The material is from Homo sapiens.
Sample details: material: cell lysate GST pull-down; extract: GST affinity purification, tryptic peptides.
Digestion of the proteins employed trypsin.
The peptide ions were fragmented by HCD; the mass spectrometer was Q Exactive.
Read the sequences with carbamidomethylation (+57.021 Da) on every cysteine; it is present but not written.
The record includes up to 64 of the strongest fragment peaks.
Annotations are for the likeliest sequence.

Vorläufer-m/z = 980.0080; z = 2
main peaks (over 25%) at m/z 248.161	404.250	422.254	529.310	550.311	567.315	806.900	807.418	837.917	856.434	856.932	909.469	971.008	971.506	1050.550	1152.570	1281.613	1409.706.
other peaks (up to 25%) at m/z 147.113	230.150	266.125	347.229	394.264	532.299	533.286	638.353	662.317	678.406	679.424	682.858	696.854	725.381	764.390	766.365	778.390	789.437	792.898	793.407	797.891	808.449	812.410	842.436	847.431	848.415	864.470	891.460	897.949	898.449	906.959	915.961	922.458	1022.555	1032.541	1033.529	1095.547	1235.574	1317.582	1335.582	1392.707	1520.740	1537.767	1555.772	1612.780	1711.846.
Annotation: 147.113 y1 +K, 248.161 y2 +T, 347.229 y3 +V, 404.250 y4 +G, 567.315 y5 +Y, 638.353 y6 +A, 725.381 y7 +S, 812.410 y8 +S, 909.469 y9 +P, 1095.547 y10 +W, 1152.570 y11 +G, 1281.613 y12 +E, 1409.706 y13 +K, 1537.767 y14 +Q, 837.917 y15(2+) +H, 915.961 y17(2+) +GV, 422.254 b4, 550.311 b5 +Q, 678.406 b6 +K, 864.470 b8 +EG, 1050.550 b9 +W, 1392.707 b13, 696.854 b13(2+), 1555.772 b14 +Y, 778.390 b14(2+), 1612.780 b15 +G, 806.900 b15(2+), 1711.846 b16 +V, 856.434 b16(2+), 906.959 b17(2+) +T, 230.150 y2-18, 891.460 y9-18, 1520.740 y14-17, 532.299 b5-18, 533.286 b5-17, 789.437 b7-18, 1032.541 b9-18, 1033.529 b9-17, 797.891 b15-18(2+), 897.949 b17-18(2+), 898.449 b17-17(2+), 1022.555 a9, 971.008 precursor-18(2+), 971.506 precursor-17(2+), 266.125 internal-HQ, 856.932 b16(2+) 13C
Proposed peptides:
* KGVHQKEGWPSSAYGVTK, probability 99%
Calculated monoisotopic mass: 1958.0010 Da | Mass error: +0.2 ppm | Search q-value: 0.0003 | Protein match: Carbonyl reductase [NADPH] 1 (CBR1, P16152) | Measured neutral mass: 1958.001 Da | Stretches of unproven order: G2-V3